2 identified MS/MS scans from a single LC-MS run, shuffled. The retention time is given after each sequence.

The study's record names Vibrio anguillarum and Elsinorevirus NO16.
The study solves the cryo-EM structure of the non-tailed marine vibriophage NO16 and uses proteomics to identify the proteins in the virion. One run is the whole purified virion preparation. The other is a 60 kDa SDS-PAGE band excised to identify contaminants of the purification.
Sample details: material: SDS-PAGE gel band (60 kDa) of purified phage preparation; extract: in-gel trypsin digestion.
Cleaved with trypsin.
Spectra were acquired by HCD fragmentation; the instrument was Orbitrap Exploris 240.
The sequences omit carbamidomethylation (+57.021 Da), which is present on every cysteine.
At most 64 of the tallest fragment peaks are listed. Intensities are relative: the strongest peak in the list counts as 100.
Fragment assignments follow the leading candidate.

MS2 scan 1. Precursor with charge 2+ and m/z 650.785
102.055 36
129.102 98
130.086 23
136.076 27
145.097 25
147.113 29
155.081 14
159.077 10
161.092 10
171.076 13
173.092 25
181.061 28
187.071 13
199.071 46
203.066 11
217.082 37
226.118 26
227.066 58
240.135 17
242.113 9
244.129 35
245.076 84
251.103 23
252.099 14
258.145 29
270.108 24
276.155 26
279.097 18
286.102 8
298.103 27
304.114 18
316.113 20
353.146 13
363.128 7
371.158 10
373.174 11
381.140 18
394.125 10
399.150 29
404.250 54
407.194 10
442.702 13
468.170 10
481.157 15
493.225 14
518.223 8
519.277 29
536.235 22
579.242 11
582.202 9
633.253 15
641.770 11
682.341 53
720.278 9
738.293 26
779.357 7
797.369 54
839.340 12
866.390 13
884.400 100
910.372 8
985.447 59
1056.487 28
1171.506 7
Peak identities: 147.113 -> y1 +K; 276.155 -> y2 +E; 404.250 -> y3 +K; 519.277 -> y4 +D; 682.341 -> y5 +Y; 797.369 -> y6 +D; 884.400 -> y7 +S; 442.702 -> y7^2+; 985.447 -> y8 +T; 493.225 -> y8^2+; 1056.487 -> y9 +A; 1171.506 -> y10 +D; 245.076 -> b2 +ED; 316.113 -> b3 +A; 129.102 -> y1-H2O; 130.086 -> y1-NH3; 258.145 -> y2-H2O; 779.357 -> y6-H2O; 866.390 -> y7-H2O; 227.066 -> b2-H2O; 298.103 -> b3-H2O; 399.150 -> b4-H2O; 102.055 -> a1; 217.082 -> a2; 641.770 -> precursor-H2O^2+; 145.097 -> internal AT-CO; 155.081 -> internal AT-H2O; 159.077 -> internal DA-CO; 173.092 -> internal AT; 187.071 -> internal DA; 203.066 -> internal SD; 244.129 -> internal DK; 251.103 -> internal DY-CO; 279.097 -> internal DY; 286.102 -> internal TSD-H2O; 304.114 -> internal TSD; 373.174 -> internal DKE; 394.125 -> internal DYD; 407.194 -> internal YDK; 481.157 -> internal SDYD; 536.235 -> internal YDKE; 136.076 -> imm(Y)
First choice: EDATSDYDKEK
Probability: 90%
Lower-ranked matches: none in contention
RT (min): 17.6

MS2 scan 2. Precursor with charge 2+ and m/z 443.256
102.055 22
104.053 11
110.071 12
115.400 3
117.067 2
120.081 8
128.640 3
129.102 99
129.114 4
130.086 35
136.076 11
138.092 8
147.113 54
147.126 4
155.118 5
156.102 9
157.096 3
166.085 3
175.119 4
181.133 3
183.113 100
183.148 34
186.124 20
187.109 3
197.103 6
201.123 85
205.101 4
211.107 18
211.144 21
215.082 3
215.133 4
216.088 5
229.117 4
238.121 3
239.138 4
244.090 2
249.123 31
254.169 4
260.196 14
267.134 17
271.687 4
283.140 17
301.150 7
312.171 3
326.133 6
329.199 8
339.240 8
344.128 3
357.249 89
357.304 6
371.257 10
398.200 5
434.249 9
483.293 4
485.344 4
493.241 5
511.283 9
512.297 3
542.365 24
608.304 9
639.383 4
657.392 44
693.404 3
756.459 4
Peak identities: 147.113 -> y1 +K; 260.196 -> y2 +I; 357.249 -> y3 +P; 485.344 -> y4 +K; 542.365 -> y5 +G; 271.687 -> y5^2+; 657.392 -> y6 +D; 329.199 -> y6^2+; 756.459 -> y7 +V; 229.117 -> b2 +EV; 129.102 -> y1-H2O; 130.086 -> y1-NH3; 339.240 -> y3-H2O; 639.383 -> y6-H2O; 211.107 -> b2-H2O; 326.133 -> b3-H2O; 608.304 -> b6-H2O; 102.055 -> a1; 201.123 -> a2; 434.249 -> precursor-H2O^2+; 183.148 -> internal PI-CO; 186.124 -> internal GK; 211.144 -> internal PI; 301.150 -> internal DGK; 398.200 -> internal DGKP
First choice: EVDGKPIK
Probability: 99%
Lower-ranked matches: none in contention
RT (min): 18.7